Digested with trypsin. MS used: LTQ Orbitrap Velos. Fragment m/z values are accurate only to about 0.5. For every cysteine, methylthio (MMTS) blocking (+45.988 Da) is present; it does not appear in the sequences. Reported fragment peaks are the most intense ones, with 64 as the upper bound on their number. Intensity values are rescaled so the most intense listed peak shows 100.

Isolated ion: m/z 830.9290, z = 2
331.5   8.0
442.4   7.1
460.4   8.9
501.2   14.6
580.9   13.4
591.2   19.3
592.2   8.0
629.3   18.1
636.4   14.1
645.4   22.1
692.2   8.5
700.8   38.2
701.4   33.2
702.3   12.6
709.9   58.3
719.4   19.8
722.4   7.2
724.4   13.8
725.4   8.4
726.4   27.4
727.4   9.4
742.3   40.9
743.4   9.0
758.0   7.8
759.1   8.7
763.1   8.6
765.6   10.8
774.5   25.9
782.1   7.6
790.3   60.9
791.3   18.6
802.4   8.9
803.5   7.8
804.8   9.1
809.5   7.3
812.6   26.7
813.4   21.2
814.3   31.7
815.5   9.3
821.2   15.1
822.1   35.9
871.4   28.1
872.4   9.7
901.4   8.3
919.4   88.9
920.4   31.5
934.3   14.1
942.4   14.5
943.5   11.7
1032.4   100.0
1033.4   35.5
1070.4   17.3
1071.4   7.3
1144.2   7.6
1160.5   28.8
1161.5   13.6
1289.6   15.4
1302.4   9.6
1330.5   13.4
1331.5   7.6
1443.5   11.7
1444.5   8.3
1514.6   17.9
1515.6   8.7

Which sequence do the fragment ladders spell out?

The precursor m/z of 830.9290 at charge 2+ translates to a neutral mass of 1659.843 Da.

Beginning at water plus a proton (19.018), read the y ions from the C-terminus:
y(n) 591.2: +572.2 = an unassigned stretch
y(n) 719.4: +128.2 = K/Q
y(n) 790.3: +70.9 = A
y(n) 919.4: +129.1 = E
y(n) 1032.4: +113.0 = L/I
y(n) 1160.5: +128.1 = K/Q
y(n) 1289.6: +129.1 = E
From the last y ion to the intact peptide (MH+): 371.3 = an unassigned stretch

b series, read from the N-terminus, starting from a proton (1.007):
b(n) 501.2: +500.2 = an unassigned stretch
b(n) 629.3: +128.1 = K/Q
b(n) 742.3: +113.0 = L/I
b(n) 871.4: +129.1 = E
b(n) 942.4: +71.0 = A
b(n) 1070.4: +128.0 = K/Q
b(n) 1330.5: +260.1 = tentatively E + M, or F + L/I, or L/I + M(+15.99), or P + Y, order unknown
b(n) 1443.5: +113.0 = L/I
b(n) 1514.6: +71.1 = A
From the last b ion to the whole peptide (MH+, less water): 128.2 = K/Q

These steps get as far as <371.3>E(K/Q)LEA(K/Q)<260.1>LA(K/Q), leaving the gaps open. Each L may be isoleucine.

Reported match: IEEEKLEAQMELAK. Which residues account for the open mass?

371.3 Da is IEE, whose residues add up to 371.169.
260.1 Da is ME, whose residues add up to 260.083.
Whole peptide: calculated 1659.839 Da, measured 1659.843.

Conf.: 0.99
What each peak is:
* 501.2 = b4
* 580.9 = y10^2
* 591.2 = y5
* 592.2 = y5 iso1
* 629.3 = b5
* 645.4 = y11^2
* 700.8 = y12-18^2
* 709.9 = y12^2
* 719.4 = y6
* 722.4 = b12^2
* 724.4 = b6-18
* 742.3 = b6
* 743.4 = b6 iso1
* 758.0 = b13^2
* 774.5 = y13^2
* 790.3 = y7
* 791.3 = y7 iso1
* 822.1 = precursor-18^2
* 871.4 = b7
* 872.4 = b7 iso1
* 901.4 = y8-18
* 919.4 = y8
* 920.4 = y8 iso1
* 942.4 = b8
* 1032.4 = y9
* 1033.4 = y9 iso1
* 1070.4 = b9
* 1071.4 = b9 iso1
* 1160.5 = y10
* 1161.5 = y10 iso1
* 1289.6 = y11
* 1330.5 = b11
* 1331.5 = b11 iso1
* 1443.5 = b12
* 1444.5 = b12 iso1
* 1514.6 = b13
* 1515.6 = b13 iso1